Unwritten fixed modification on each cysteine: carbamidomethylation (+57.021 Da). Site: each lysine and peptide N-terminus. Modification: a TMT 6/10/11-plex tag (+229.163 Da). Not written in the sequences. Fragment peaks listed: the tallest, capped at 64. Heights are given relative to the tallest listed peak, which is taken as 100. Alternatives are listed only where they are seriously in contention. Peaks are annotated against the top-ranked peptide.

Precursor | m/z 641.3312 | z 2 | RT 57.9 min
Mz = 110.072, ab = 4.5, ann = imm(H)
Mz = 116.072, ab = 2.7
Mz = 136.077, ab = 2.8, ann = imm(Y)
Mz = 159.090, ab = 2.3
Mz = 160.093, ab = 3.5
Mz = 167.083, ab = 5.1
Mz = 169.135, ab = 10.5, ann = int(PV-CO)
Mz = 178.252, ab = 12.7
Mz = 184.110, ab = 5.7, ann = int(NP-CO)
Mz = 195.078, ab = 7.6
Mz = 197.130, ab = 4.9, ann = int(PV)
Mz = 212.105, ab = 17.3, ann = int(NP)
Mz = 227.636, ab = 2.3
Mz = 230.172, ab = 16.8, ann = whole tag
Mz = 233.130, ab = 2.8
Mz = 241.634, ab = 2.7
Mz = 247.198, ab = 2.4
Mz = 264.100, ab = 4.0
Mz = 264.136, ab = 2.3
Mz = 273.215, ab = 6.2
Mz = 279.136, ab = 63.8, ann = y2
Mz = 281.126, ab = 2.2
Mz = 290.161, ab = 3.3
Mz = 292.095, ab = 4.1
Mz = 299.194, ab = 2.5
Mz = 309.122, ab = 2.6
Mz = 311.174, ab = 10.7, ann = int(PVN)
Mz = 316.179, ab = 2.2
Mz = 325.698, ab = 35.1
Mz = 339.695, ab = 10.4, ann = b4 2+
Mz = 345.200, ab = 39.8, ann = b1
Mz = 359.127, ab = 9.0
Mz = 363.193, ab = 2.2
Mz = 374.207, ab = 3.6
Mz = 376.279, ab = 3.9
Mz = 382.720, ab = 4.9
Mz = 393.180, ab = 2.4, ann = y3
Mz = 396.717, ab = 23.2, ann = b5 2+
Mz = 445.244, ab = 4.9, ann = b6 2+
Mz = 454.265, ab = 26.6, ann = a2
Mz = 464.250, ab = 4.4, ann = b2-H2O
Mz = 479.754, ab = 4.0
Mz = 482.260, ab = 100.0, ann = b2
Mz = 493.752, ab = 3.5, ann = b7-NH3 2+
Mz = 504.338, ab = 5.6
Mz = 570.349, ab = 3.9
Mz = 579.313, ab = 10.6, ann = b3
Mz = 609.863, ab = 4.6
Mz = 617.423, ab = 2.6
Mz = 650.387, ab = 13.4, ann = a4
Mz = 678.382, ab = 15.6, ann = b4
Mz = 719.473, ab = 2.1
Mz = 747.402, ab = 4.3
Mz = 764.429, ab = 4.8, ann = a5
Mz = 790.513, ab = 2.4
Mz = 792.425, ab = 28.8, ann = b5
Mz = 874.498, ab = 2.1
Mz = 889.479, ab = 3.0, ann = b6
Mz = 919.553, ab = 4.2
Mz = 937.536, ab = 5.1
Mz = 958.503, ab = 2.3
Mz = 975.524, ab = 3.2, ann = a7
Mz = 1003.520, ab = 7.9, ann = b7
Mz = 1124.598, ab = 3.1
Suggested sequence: DHPVNPNPY
Conf.: very high, 99%
Chemical formula: C55[13C]4H85N14[15N]O17
Backbone bonds with an ion: 7 of 8
From protein: Ni/Fe-hydrogenase, b-type cytochrome subunit (Dhaf_2741, B8FWF5)
Protein's organism: Desulfitobacterium hafniense
Precursor neutral mass: 1280.648 Da

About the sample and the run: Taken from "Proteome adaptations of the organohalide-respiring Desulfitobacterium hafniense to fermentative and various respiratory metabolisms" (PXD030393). The sample was taken from Desulfitobacterium hafniense DCB-2. Conditions of this sample: strain: DCB-2; material: cells; extract: OFF-Gel peptide fraction; fraction: 04. Protease for the digest: trypsin. Instrument: Orbitrap Fusion Lumos (fragmentation by HCD).